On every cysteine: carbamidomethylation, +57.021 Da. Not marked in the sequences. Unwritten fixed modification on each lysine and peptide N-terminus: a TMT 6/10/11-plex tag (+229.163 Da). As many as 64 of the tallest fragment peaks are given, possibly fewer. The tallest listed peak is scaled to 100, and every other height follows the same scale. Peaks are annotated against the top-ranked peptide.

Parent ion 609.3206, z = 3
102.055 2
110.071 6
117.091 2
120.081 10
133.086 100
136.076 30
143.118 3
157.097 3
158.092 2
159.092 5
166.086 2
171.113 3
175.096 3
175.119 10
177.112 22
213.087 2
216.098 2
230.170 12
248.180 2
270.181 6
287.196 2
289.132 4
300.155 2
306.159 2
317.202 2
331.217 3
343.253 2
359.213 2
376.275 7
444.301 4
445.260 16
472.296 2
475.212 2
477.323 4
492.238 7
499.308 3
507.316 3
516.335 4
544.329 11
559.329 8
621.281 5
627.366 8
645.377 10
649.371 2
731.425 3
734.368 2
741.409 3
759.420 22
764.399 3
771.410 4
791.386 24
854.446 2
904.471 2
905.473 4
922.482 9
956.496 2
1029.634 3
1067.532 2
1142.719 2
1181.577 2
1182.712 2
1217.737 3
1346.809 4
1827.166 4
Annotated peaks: 102.055 [immonium E]; 136.076 [immonium Y]; 143.118 [LG-CO internal]; 158.092 [y1-NH3+]; 159.092 [immonium W]; 171.113 [LG internal]; 175.119 [y1+]; 216.098 [TN internal]; 230.170 [intact tag]; 289.132 [y2-NH3+]; 300.155 [GIE internal]; 306.159 [y2+]; 317.202 [b1+]; 445.260 [b2+]; 475.212 [y3-NH3+]; 492.238 [y3+]; 516.335 [a3+]; 544.329 [b3+]; 621.281 [y4+]; 627.366 [b4-H2O+]; 645.377 [b4+]; 731.425 [a5+]; 734.368 [y5+]; 741.409 [b5-H2O+]; 759.420 [b5+]; 791.386 [y6+]; 904.471 [y7+]; 922.482 [b6+]; 1067.532 [y8+]; 1181.577 [y9+]
Assignment: SQVTNYLGIEWMR (confidence 99%)
Molecular formula: C79[13C]4H129N20[15N]O23S; Error: +0.2 ppm; Matched intensity: 47%; Bonds covered: 12 of 12; From protein: Glycine amidinotransferase, mitochondrial (GATM, P50440); Neutral mass: 1824.940 Da; Order not fixed by the main ion series: none

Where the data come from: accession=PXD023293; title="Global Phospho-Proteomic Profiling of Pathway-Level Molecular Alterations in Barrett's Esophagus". Sample: Homo sapiens. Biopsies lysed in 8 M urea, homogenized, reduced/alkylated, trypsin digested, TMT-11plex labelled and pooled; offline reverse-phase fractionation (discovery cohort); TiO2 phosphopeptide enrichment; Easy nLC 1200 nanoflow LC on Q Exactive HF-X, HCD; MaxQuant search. Sample conditions: material: esophageal biopsy; multiplexed: Barrett's esophagus, paired adjacent normal and non-Barrett's control biopsies. Proteins were proteolysed with trypsin. MS used: Q Exactive HF-X. Fragment peaks have been charge-reduced to 1+ wherever their charge could be determined.